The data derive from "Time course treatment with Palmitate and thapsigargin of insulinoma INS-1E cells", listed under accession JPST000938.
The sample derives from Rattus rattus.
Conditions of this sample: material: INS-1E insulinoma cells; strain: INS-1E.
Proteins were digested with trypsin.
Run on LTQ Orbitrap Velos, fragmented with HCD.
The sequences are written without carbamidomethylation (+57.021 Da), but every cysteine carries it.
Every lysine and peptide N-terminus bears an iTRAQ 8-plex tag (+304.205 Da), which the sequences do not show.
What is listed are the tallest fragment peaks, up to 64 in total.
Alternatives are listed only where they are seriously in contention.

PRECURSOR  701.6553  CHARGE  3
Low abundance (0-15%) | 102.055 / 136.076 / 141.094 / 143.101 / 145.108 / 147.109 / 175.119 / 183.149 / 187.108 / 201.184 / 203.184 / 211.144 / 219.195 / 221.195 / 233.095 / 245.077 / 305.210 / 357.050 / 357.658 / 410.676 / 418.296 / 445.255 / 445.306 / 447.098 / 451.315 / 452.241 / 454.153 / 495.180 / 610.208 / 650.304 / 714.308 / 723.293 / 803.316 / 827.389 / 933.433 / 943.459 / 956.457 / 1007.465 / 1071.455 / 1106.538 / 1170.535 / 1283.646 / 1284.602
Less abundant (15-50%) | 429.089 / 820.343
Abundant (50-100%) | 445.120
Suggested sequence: M(+15.99)M(+15.99)DLEDVIPLDCCR
Probability correct: 99%
Elemental formula: C78[13C]7H143N22[15N]O30S4
Monoisotopic mass: 2101.9459 Da
Mass error: -0.9 ppm
Bond coverage: 10 of 13
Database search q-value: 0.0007
Measured neutral mass: 2101.944 Da
Order not shown by the fragments: M2-D3, E5-D6
Interpreted peaks:
102.055 → immonium E
175.119 → y1
305.210 → cleaved tag
410.676 → y6++
452.241 → b1
495.180 → y3
610.208 → y4
650.304 → b3-CH4SO
714.308 → b3
723.293 → y5
803.316 → y6-NH3
820.343 → y6
827.389 → b4
933.433 → y7
1007.465 → b6-CH4SO
1071.455 → b6
1106.538 → b7-CH4SO
1170.535 → b7